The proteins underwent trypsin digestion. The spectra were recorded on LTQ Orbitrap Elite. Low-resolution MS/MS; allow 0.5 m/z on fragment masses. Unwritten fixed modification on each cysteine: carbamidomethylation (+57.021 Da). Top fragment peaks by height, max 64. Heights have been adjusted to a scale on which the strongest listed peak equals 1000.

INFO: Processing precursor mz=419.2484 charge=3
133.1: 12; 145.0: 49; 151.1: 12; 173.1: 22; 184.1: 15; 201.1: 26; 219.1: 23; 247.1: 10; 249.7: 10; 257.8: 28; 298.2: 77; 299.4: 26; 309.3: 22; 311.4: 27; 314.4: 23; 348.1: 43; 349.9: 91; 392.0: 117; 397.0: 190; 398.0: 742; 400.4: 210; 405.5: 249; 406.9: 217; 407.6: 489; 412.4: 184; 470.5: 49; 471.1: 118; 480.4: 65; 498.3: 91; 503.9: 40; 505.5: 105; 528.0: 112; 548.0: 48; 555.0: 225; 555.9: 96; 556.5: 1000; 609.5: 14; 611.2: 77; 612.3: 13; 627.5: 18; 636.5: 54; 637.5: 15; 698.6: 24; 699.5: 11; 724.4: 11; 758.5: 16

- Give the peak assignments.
  y4^2 257.8 | y6 +AI 698.6 | y6^2 349.9 | y8^2 +LE 471.1 | y9^2 +N 528.0 | y10^2 +G 556.5 | y11^3 +S 400.4 | b2 +GS 145.0 | y7-18^2 405.5 | b4-18 298.2 | b7-18 611.2 | y6 iso1 699.5

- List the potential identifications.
  GSGNLEAIHIIK[+4.0251], 0.99